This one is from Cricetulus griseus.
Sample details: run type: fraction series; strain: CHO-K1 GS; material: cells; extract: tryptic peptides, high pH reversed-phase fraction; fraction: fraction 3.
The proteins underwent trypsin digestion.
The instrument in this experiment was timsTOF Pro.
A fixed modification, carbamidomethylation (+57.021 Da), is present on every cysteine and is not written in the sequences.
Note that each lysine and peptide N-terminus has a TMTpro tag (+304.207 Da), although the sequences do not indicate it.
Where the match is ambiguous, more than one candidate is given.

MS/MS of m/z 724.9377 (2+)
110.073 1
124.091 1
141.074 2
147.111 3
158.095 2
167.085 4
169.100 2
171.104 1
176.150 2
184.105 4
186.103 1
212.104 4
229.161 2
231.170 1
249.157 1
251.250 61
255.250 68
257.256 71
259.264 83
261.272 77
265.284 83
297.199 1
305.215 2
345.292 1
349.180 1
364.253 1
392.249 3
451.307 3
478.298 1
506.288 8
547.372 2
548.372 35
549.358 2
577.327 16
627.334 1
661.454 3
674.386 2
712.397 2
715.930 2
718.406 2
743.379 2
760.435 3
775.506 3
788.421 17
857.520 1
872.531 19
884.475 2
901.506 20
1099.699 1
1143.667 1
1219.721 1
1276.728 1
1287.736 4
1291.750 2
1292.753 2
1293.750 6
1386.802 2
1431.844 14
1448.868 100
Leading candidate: SNAPNIPK (99%)
PTMs: only the fixed ones | Precursor mass error: -2.5 ppm | Measured neutral mass: 1447.861 Da | Residues the ladder does not order: P7-K8
Fragment matches: 305.215 cleaved tag; 364.253 a1; 392.249 b1; 478.298 a2; 506.288 b2; 548.372 y2; 577.327 b3; 661.454 y3; 674.386 b4; 715.930 parent-H2O(2+); 775.506 y4; 788.421 b5; 884.475 b6-NH3; 901.506 b6; 1448.868 parent